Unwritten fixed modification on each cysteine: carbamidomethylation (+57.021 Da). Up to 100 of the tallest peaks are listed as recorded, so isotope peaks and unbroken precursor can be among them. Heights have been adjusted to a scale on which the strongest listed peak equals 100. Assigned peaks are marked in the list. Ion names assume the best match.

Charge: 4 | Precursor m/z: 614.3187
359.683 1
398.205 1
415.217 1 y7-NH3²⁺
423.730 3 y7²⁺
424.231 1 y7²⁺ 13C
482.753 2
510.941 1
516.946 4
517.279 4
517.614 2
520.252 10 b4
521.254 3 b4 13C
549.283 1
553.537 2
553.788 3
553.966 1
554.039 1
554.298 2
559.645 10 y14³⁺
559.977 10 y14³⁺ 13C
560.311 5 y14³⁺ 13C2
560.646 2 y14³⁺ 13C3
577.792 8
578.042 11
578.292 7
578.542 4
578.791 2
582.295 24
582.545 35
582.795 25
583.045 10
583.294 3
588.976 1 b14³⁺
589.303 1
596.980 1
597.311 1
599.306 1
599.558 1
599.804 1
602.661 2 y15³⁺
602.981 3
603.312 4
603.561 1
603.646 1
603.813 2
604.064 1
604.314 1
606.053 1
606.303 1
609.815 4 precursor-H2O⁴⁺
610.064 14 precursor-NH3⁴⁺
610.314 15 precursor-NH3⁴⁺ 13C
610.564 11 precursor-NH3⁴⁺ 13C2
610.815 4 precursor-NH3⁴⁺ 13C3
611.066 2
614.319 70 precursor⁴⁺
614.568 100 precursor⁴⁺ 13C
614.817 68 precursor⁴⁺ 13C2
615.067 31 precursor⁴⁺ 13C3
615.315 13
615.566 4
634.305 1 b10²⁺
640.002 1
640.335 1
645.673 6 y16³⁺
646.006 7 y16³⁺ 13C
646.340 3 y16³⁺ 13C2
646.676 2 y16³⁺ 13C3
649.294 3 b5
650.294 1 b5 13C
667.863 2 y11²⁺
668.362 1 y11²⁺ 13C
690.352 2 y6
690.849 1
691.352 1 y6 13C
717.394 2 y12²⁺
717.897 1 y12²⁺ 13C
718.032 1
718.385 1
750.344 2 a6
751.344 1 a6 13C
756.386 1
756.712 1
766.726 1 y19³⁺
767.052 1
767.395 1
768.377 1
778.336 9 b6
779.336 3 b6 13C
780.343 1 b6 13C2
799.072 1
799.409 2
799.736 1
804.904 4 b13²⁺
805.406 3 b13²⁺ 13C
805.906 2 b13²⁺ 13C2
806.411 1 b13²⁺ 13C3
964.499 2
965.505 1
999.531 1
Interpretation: RFTDEESRVFLLDRGNTRDK
Assignment confidence: near certain, 99%
Also possible: none
Calculated mass: 2453.2411 Da | Precursor error: +1.9 ppm | Explained intensity: 67% | Observed mass: 2453.246 Da | Order not shown by the fragments: F2-D4, S7-R8, L11-D13, G15-K20

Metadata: Organism: Homo sapiens. Sample conditions: strain: U2OS; treatment: hydroxyurea; time: 2 h; extract: His10-SUMO-2 conjugate purification (denaturing). The digest was prepared with trypsin. For these spectra the fragmentation method was HCD.